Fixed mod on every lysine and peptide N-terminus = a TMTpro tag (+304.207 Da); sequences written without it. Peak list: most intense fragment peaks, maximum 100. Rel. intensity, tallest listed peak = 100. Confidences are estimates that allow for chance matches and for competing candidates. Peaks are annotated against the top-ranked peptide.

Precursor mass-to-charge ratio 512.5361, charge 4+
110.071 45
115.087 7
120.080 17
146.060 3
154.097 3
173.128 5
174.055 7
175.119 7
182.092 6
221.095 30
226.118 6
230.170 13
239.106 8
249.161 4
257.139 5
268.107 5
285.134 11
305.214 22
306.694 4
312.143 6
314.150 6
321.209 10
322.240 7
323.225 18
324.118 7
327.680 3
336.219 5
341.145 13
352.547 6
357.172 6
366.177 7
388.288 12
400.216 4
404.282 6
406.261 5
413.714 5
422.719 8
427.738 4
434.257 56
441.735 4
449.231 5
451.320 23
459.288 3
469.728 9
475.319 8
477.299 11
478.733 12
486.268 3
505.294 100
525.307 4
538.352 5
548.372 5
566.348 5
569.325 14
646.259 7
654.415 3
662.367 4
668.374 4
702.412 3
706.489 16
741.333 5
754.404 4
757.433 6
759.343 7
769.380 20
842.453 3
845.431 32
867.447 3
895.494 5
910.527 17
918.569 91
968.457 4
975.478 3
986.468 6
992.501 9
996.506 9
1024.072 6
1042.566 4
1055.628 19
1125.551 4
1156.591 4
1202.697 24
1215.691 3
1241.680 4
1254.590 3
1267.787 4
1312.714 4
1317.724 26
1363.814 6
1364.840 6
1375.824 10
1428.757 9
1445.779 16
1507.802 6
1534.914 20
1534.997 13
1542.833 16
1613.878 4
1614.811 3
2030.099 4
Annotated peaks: 451.320 y1 +K | 706.489 y3 +RV | 918.569 y5 +PD | 1055.628 y6 +H | 352.547 y6^3+ | 1202.697 y7 +F | 1317.724 y8 +D | 1445.779 y9 +Q | 1542.833 y10 +P | 1613.878 y11 +A | 434.257 b1 +E | 505.294 b2 +A | 845.431 b5 +PQD | 992.501 b6 +F | 1428.757 y9-NH3 | 975.478 b6-NH3 | 406.261 a1 | 477.299 a2 | 226.118 PQ internal | 257.139 FH-CO internal | 285.134 FH internal | 341.145 PQD internal | 110.071 Imm-H | 120.080 Imm-F | 305.214 intact tag
Proposed sequence: EAPQDFHPDRVK [99%]
PTMs: only the fixed ones
Calculated monoisotopic mass: 2046.1144 Da
Error: +0.5 ppm
Protein match: Filamin-A (Flna, Q8BTM8)
Location: 665-676
Stretches of unproven order: P8-D9, R10-V11

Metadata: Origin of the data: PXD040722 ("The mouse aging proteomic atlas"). The specimen is from Mus musculus. Sample conditions: strain: C57BL/6J; genotype: wild type; mixed in run: ages 6, 15, 24 and 30 months. The protease here was trypsin. Note that the instrument was Orbitrap Fusion Lumos.